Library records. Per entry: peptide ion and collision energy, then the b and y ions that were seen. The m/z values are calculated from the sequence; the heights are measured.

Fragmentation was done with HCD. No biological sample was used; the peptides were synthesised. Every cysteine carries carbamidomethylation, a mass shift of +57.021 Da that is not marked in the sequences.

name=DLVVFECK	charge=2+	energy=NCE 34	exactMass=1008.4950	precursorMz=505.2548
229.1183 = 100 "b2"
307.1435 = 77 "y2"
682.3229 = 69 "y5"
583.2545 = 67 "y4"
781.3913 = 41 "y6"
328.1867 = 22 "b3"
436.1860 = 22 "y3"
147.1128 = 6 "y1"
427.2551 = 1 "b4"
292.1309 = 1 "y4++"
341.6651 = 1 "y5++"
391.1993 = 1 "y6++"

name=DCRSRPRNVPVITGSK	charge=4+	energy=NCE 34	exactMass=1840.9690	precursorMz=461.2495
446.5667 = 100 "b11+++"
392.2140 = 77 "y4"
147.1128 = 68 "y1"
669.3464 = 66 "b11++"
484.2614 = 64 "b12+++"
413.5439 = 64 "b10+++"
536.9511 = 55 "b14+++"
505.2980 = 48 "y5"
565.9618 = 40 "b15+++"
291.1663 = 32 "y3"
517.9439 = 32 "b13+++"
234.1448 = 31 "y2"
348.1702 = 31 "b8+++"
725.8884 = 20 "b12++"
701.4192 = 20 "y7"
381.1930 = 16 "b9+++"
804.9230 = 16 "b14++"
604.3665 = 12 "y6"
584.3458 = 11 "y11++"
338.1532 = 10 "b5++"
571.2858 = 9 "b9++"
310.1559 = 7 "b7+++"
619.8122 = 7 "b10++"
521.7516 = 5 "b8++"
351.2133 = 5 "y7++"
464.7301 = 5 "b7++"
196.6106 = 5 "y4++"

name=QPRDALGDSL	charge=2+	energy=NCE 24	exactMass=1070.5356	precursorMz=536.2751
219.1339 = 100 "y2"
853.4163 = 58 "b8"
132.1019 = 44 "y1"
470.7278 = 42 "b9++"
681.3679 = 30 "b6"
940.4483 = 29 "b9"
738.3893 = 17 "b7"
391.1823 = 13 "y4"
427.2118 = 13 "b8++"
504.2664 = 13 "y5"
334.1609 = 10 "y3"
568.2838 = 8 "b5"
943.4843 = 4 "y9"
846.4316 = 3 "y8"
575.3035 = 3 "y6"
472.2458 = 2 "y9++"
497.2467 = 2 "b4"
382.2197 = 2 "b3"
341.1876 = 1 "b6++"
369.6983 = 1 "b7++"

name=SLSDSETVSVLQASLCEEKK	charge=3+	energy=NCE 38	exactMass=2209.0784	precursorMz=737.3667
201.1234 = 100 "b2"
964.4768 = 85 "y8"
1205.6195 = 62 "y10"
893.4397 = 58 "y7"
693.3236 = 55 "y5"
1092.5354 = 42 "y9"
1391.7198 = 42 "y12"
147.1128 = 32 "y1"
806.4077 = 28 "y6"
275.2078 = 25 "y2"
288.1554 = 24 "b3"
1304.6879 = 23 "y11"
404.2504 = 11 "y3"
533.2930 = 10 "y4"
619.2570 = 10 "b6"
603.3134 = 7 "y10++"

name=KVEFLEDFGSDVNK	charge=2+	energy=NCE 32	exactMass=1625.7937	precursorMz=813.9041
261.1557 = 100 "y2"
766.3730 = 66 "y7"
1399.6376 = 62 "y12"
1010.4425 = 59 "y9"
619.3046 = 53 "y6"
881.4000 = 47 "y8"
1123.5266 = 44 "y10"
1267.5841 = 42 "b11"
360.2242 = 42 "y3"
1270.5950 = 38 "y11"
357.2133 = 35 "b3"
861.4352 = 35 "b7"
147.1128 = 31 "y1"
617.3657 = 28 "b5"
228.1707 = 26 "b2"
1498.7061 = 23 "y13"
475.2511 = 21 "y4"
504.2816 = 21 "b4"
746.4083 = 20 "b6"
562.2831 = 19 "y5"
1366.6525 = 13 "b12"
1008.5037 = 13 "b8"
1480.6954 = 7 "b13"
1065.5251 = 6 "b9"
1152.5571 = 6 "b10"
533.2662 = 1 "b9++"
431.2213 = 1 "b7++"

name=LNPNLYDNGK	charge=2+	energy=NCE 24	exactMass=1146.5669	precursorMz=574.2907
460.7273 = 100 "y8++"
920.4472 = 49 "y8"
228.1343 = 25 "b2"
596.2675 = 7 "y5"
517.7487 = 5 "y9++"
709.3515 = 4 "y6"
823.3945 = 3 "y7"
433.2041 = 2 "y4"
318.1772 = 2 "y3"
325.1870 = 2 "b3"
1034.4901 = 1 "y9"
552.3140 = 1 "b5"
439.2299 = 1 "b4"
204.1343 = 1 "y2"
147.1128 = 1 "y1"
715.3774 = 1 "b6"
412.2009 = 1 "y7++"
830.4043 = 1 "b7"

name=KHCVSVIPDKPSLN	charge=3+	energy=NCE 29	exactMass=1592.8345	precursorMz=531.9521
770.4043 = 100 "y7"
711.3607 = 59 "b6"
385.7058 = 58 "y7++"
430.2296 = 19 "y4"
356.1840 = 18 "b6++"
824.4447 = 16 "b7"
133.0608 = 9 "y1"
412.7260 = 9 "b7++"
673.3515 = 8 "y6"
612.2922 = 7 "b5"
333.1768 = 6 "y3"
558.3246 = 5 "y5"
525.2602 = 4 "b4"
442.2478 = 3 "y8++"
883.4883 = 3 "y8"
306.6497 = 2 "b5++"
266.1612 = 2 "b2"
246.1448 = 2 "y2"
731.3978 = 1 "b13++"
426.1918 = 1 "b3"

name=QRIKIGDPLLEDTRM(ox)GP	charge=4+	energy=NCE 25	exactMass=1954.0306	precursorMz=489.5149
511.3113 = 100 "b9++"
692.3032 = 31 "y6"
454.7693 = 28 "b8++"
567.8533 = 25 "b10++"
821.3458 = 23 "y7"
406.2429 = 22 "b7++"
613.9963 = 15 "b16+++"
116.0706 = 14 "y1"
577.2762 = 14 "y5"
689.8881 = 9 "b12++"
173.0921 = 7 "y2"
934.4299 = 7 "y8"
346.6552 = 7 "y6++"
476.2286 = 6 "y4"
632.3746 = 6 "b11++"
594.9892 = 6 "b15+++"
811.4785 = 5 "b7"
545.9774 = 4 "b14+++"
411.1765 = 4 "y7++"
467.7186 = 3 "y8++"
289.1418 = 3 "y5++"
320.1275 = 3 "y3"
285.1670 = 3 "b2"
639.4301 = 2 "b5"

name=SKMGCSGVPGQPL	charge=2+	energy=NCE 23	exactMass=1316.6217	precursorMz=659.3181
229.1547 = 100 "y2"
1089.4816 = 77 "b11"
807.3488 = 44 "b8"
511.2875 = 39 "y5"
545.2444 = 6 "b11++"
961.4230 = 3 "b10"
593.7708 = 2 "b12++"
564.2269 = 2 "b5"
216.1343 = 1 "b2"
914.4400 = 1 "y9"
357.2133 = 1 "y3"
708.2803 = 1 "b7"
610.3559 = 1 "y6"
1102.5020 = 1 "y11"
754.4094 = 1 "y8"
904.4016 = 1 "b9"
132.1019 = 1 "y1"